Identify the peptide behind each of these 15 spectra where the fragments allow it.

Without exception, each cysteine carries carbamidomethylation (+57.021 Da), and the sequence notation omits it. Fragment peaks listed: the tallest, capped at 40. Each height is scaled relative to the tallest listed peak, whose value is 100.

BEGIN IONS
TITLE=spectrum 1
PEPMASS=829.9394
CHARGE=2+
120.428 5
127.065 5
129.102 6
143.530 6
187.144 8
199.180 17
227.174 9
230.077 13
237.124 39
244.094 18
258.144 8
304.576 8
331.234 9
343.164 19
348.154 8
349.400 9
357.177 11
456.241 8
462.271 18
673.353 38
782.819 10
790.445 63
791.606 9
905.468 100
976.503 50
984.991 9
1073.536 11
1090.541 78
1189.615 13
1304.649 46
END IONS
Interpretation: LLQDVNAN[+0.9840]SQITVSR 99%
Monoisotopic mass: 1657.8635 Da
Cleavages seen: 8 of 14
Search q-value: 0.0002
Measured neutral mass: 1657.864 Da
Fragment ions:
mz,ion
462.271,y4
790.445,y7
905.468,y8
976.503,y9
1090.541,y10
1189.615,y11
1304.649,y12
227.174,b2
1073.536,y10-NH3
199.180,a2
244.094,int. QD
343.164,int. QDV
357.177,int. LQD

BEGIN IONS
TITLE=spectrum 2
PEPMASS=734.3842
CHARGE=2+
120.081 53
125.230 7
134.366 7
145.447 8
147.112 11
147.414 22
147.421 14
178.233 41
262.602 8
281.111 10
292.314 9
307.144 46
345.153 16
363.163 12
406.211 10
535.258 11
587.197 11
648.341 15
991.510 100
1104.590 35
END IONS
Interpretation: FSQLTELIEVCK at M+1 99%
Monoisotopic mass: 1465.7487 Da
Cleavages seen: 7 of 11
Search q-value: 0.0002
Measured neutral mass: 1466.754 Da (M+1 peak)
Fragment ions:
mz,ion
147.112,y1
307.144,y2
406.211,y3
535.258,y4
648.341,y5
991.510,y8
1104.590,y9
363.163,b3
345.153,b3-H2O
120.081,Imm-F

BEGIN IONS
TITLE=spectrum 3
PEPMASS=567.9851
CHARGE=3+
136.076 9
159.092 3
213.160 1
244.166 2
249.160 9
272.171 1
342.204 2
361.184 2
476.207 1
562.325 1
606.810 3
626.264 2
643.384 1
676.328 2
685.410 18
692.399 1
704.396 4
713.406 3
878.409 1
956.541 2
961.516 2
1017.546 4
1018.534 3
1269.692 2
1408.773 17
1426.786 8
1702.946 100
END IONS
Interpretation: YIGAILDRN[+0.9840]GLRPSR 40%; other 60%
Measured neutral mass: 1700.933 Da
Fragment ions:
mz,ion
685.410,y6
956.541,y8
713.406,y13++
1017.546,b9
1408.773,y13-NH3
704.396,y13-H2O++
249.160,a2
342.204,int. ILD
136.076,Imm-Y

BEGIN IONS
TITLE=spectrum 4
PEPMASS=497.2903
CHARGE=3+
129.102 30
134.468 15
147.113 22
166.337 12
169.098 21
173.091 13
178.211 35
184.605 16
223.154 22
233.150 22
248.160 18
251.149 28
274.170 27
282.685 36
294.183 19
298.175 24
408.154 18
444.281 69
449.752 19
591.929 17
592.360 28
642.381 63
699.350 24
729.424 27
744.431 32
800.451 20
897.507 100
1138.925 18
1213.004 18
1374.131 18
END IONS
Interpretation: KHNLVPASPTPVTK at M+1 99%
Monoisotopic mass: 1487.8460 Da
Cleavages seen: 7 of 13
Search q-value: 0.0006
Measured neutral mass: 1488.849 Da (M+1 peak)
Fragment ions:
mz,ion
147.113,y1
248.160,y2
444.281,y4
642.381,y6
729.424,y7
800.451,y8
897.507,y9
592.360,b5
129.102,y1-H2O
169.098,int. PA
298.175,int. TPV

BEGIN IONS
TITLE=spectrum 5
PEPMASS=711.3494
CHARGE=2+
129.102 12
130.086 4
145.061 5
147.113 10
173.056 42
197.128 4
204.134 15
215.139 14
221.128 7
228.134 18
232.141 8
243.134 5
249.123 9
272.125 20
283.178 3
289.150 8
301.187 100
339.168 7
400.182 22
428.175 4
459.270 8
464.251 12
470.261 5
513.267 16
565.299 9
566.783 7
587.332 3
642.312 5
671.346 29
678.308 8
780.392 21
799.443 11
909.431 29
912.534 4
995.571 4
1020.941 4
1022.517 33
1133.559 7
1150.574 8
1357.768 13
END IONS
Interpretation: [+43.0058]-EVQLESQTYPGK 90%
Monoisotopic mass: 1420.6834 Da
Cleavages seen: 10 of 11
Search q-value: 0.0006
Measured neutral mass: 1420.684 Da
Fragment ions:
mz,ion
147.113,y1
204.134,y2
301.187,y3
464.251,y4
565.299,y5
780.392,y7
909.431,y8
1022.517,y9
1150.574,y10
173.056,b1
272.125,b2
400.182,b3
513.267,b4
642.312,b5
129.102,y1-H2O
130.086,y1-NH3
283.178,y3-H2O
566.783,y10-H2O++
145.061,a1
215.139,int. LE-CO
228.134,int. VQ
243.134,int. LE
470.261,int. VQLE

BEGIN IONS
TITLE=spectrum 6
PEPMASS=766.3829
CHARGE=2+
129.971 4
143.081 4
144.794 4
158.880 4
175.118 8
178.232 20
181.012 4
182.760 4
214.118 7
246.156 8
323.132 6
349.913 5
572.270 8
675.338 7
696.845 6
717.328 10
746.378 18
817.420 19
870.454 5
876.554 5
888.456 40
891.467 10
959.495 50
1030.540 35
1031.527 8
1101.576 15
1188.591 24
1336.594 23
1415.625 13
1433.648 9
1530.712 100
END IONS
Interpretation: AAAESAAAAAASEAAAAR at M+1 99%
Monoisotopic mass: 1529.7434 Da
Cleavages seen: 12 of 17
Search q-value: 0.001
Measured neutral mass: 1530.751 Da (M+1 peak)
Fragment ions:
mz,ion
175.118,y1
246.156,y2
675.338,y7
746.378,y8
817.420,y9
888.456,y10
959.495,y11
1030.540,y12
1101.576,y13
1188.591,y14
143.081,b2
214.118,b3
572.270,b7
870.454,y10-H2O

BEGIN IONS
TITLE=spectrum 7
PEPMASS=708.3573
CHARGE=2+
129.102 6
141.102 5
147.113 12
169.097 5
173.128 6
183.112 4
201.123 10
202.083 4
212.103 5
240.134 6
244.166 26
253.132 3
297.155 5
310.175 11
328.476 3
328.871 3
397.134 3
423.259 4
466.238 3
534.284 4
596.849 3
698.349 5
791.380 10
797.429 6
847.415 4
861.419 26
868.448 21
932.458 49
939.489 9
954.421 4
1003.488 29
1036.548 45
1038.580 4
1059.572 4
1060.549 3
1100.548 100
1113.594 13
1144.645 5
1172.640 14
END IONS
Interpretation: LSNPAAYM[+15.9949]QLYK at M+1 99%
Monoisotopic mass: 1413.6962 Da
Cleavages seen: 9 of 11
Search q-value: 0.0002
Measured neutral mass: 1414.700 Da (M+1 peak)
Fragment ions:
mz,ion
147.113,y1
310.175,y2
423.259,y3
698.349,y5
861.419,y6
932.458,y7
1003.488,y8
1100.548,y9
201.123,b2
129.102,y1-H2O
534.284,y4-NH3
939.489,y8-CH4SO
1036.548,y9-CH4SO
183.112,b2-H2O
297.155,b3-H2O
466.238,b5-NH3
173.128,a2
141.102,int. PA-CO
169.097,int. PA
202.083,int. SN
212.103,int. NP
240.134,int. PAA

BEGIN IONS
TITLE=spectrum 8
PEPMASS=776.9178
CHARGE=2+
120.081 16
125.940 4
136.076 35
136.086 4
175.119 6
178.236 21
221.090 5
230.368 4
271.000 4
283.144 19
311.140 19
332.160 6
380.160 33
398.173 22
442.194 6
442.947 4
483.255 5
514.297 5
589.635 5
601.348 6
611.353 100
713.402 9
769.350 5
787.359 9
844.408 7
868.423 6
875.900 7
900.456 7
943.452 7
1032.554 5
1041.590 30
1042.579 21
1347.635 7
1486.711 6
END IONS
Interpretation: FYSIPYAVPPVGNK at M+1 90%
Monoisotopic mass: 1550.8133 Da
Cleavages seen: 4 of 13
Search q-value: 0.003
Measured neutral mass: 1551.821 Da (M+1 peak)
Fragment ions:
mz,ion
514.297,y5
611.353,y6
311.140,b2
398.173,b3
380.160,b3-H2O
283.144,a2
332.160,int. PYA
120.081,Imm-F
136.076,Imm-Y

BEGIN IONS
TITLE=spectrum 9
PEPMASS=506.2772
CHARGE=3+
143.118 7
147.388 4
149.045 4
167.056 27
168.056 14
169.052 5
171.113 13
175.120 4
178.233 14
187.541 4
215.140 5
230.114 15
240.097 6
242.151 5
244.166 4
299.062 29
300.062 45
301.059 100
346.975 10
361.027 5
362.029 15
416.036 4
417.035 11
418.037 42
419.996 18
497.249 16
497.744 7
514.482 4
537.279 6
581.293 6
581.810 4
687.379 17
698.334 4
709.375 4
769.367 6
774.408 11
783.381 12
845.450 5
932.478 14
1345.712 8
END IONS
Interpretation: VAALTQSASPDATKR at M+1 99%
Monoisotopic mass: 1514.8053 Da
Cleavages seen: 8 of 14
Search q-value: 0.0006
Measured neutral mass: 1515.810 Da (M+1 peak)
Fragment ions:
mz,ion
175.120,y1
687.379,y6
774.408,y7
845.450,y8
932.478,y9
581.293,y11++
1345.712,y13
171.113,b2
242.151,b3
143.118,a2

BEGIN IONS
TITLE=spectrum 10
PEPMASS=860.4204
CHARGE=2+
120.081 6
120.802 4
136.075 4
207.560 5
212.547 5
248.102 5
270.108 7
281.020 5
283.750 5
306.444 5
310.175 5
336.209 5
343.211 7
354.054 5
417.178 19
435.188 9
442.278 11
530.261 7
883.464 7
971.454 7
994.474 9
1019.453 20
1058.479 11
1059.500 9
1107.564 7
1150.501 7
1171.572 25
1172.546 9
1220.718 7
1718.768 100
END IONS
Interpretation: FGTEIISADSM[+15.9949]QIYK at M+1 90%
Monoisotopic mass: 1717.8233 Da
Cleavages seen: 5 of 14
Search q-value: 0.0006
Measured neutral mass: 1718.826 Da (M+1 peak)
Fragment ions:
mz,ion
310.175,y2
971.454,y8
1058.479,y9
1171.572,y10
435.188,b4
1107.564,y10-CH4SO
417.178,b4-H2O
530.261,b5-H2O
1150.501,b11-H2O
120.081,Imm-F
136.075,Imm-Y

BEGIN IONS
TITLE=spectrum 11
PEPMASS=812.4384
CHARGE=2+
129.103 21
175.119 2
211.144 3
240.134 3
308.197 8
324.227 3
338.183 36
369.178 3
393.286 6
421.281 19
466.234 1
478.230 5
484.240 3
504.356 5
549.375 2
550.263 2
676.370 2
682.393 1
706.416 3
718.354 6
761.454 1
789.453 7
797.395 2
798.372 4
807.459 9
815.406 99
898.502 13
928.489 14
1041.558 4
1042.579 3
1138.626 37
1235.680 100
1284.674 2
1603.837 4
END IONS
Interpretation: EEKPPLLPPAPDYR at M+2 99%
Monoisotopic mass: 1620.8512 Da
Cleavages seen: 9 of 13
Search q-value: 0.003
Measured neutral mass: 1622.862 Da (M+2 peak)
Fragment ions:
mz,ion
175.119,y1
338.183,y2
550.263,y4
718.354,y6
815.406,y7
928.489,y8
1138.626,y10
1235.680,y11
682.393,y12++
484.240,b4
807.459,b7
1284.674,b12
797.395,y7-H2O
798.372,y7-NH3
369.178,b3-H2O
466.234,b4-H2O
676.370,b6-H2O
789.453,b7-H2O
211.144,int. PL
308.197,int. PPL
324.227,int. PLL
421.281,int. PPLL
478.230,int. PPAPD

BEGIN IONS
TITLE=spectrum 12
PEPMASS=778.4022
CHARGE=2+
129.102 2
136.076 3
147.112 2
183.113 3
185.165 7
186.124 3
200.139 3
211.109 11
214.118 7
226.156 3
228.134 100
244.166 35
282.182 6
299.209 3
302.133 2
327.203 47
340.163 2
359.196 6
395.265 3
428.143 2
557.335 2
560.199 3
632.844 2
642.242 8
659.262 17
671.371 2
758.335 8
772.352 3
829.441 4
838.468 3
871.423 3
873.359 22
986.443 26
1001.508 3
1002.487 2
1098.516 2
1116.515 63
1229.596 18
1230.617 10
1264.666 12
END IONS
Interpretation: LNVIN[+0.9840]GDSANVVDPK 90%
Monoisotopic mass: 1554.7890 Da
Cleavages seen: 9 of 14
Measured neutral mass: 1554.790 Da
Fragment ions:
mz,ion
147.112,y1
244.166,y2
359.196,y3
557.335,y5
671.371,y6
829.441,y8
1116.515,y11
1229.596,y12
228.134,b2
327.203,b3
129.102,y1-H2O
226.156,y2-H2O
1098.516,y11-H2O
211.109,b2-NH3
200.139,a2
299.209,a3
186.124,int. NV-CO
214.118,int. NV

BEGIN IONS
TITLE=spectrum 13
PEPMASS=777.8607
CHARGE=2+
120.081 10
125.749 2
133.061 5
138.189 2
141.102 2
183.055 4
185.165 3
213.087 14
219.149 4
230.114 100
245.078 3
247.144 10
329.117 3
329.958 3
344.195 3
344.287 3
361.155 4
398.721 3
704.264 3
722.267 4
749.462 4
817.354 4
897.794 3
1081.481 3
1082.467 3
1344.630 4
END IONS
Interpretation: VFITDEFNDLMPN 90%
Monoisotopic mass: 1553.7072 Da
Cleavages seen: 5 of 12
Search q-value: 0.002
Measured neutral mass: 1553.707 Da
Fragment ions:
mz,ion
133.061,y1
230.114,y2
361.155,y3
247.144,b2
1081.481,b9
213.087,y2-NH3
219.149,a2
245.078,int. DE
120.081,Imm-F

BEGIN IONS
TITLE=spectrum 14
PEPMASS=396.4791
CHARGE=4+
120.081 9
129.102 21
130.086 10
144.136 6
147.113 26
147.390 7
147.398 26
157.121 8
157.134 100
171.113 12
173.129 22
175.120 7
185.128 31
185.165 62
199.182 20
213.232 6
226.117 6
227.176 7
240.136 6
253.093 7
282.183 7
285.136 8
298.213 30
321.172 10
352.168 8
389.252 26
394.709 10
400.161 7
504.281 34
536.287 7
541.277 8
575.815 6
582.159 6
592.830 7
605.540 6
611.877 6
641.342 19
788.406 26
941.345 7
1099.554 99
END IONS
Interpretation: AIIVPTSIFHN[+0.9840]NKK 95%
Monoisotopic mass: 1581.8879 Da
Cleavages seen: 7 of 13
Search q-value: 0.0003
Measured neutral mass: 1581.887 Da
Fragment ions:
mz,ion
147.113,y1
389.252,y3
504.281,y4
641.342,y5
321.172,y5++
788.406,y6
394.709,y6++
185.128,b2
298.213,b3
129.102,y1-H2O
130.086,y1-NH3
536.287,y9-H2O++
157.134,a2
199.182,int. II-CO
227.176,int. II
253.093,int. HN[+0.9840]
285.136,int. FH
400.161,int. FHN[+0.9840]
120.081,Imm-F

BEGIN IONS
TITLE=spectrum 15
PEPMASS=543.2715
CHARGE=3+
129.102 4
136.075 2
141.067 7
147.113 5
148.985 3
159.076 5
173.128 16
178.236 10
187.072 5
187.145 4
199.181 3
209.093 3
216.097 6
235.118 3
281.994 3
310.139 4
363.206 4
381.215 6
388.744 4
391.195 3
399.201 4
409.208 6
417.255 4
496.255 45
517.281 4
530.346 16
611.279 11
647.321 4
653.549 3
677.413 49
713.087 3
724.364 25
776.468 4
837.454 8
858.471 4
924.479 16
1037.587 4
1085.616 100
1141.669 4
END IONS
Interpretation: ADSQSTLSILDPHDK at M+1 99%
Monoisotopic mass: 1625.7897 Da
Cleavages seen: 8 of 14
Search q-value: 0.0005
Measured neutral mass: 1626.793 Da (M+1 peak)
Fragment ions:
mz,ion
147.113,y1
399.201,y3
496.255,y4
611.279,y5
724.364,y6
837.454,y7
924.479,y8
187.072,b2
129.102,y1-H2O
159.076,a2

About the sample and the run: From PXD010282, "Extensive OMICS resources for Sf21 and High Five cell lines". Species in the dataset: Spodoptera frugiperda and Trichoplusia ni. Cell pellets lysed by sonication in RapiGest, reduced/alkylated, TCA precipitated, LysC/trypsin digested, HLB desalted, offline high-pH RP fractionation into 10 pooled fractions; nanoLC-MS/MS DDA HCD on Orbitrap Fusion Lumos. Digested with trypsin. Charge deconvolution was applied to those fragments whose charge was readable.